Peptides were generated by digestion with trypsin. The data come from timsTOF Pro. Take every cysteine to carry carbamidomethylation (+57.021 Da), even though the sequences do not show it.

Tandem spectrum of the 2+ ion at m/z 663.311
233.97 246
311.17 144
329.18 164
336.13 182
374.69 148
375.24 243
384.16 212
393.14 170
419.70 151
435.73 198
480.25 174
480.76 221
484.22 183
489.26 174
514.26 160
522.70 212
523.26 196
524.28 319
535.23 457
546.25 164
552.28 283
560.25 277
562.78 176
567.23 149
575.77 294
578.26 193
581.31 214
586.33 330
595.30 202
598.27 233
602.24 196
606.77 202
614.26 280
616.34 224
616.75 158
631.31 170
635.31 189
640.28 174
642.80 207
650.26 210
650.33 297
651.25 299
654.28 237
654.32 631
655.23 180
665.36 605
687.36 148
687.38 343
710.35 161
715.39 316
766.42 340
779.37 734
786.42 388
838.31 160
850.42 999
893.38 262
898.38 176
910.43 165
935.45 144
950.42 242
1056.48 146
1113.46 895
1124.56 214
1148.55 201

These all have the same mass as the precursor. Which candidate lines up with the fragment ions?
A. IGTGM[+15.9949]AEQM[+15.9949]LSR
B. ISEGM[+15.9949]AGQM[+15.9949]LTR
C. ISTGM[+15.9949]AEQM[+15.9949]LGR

A: IGTGM[+15.9949]AEQM[+15.9949]LSR. Per candidate, the matched b and y ions number 7 for A, 1 for B and 2 for C.

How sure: 99%
Explained peaks: 311.17 b4-18; 329.18 b4; 375.24 y3; 578.26 y10(2+); 586.33 y5-64; 606.77 y11(2+); 631.31 prec-64(2+); 650.33 y5; 654.32 prec-18(2+); 779.37 y6; 850.42 y7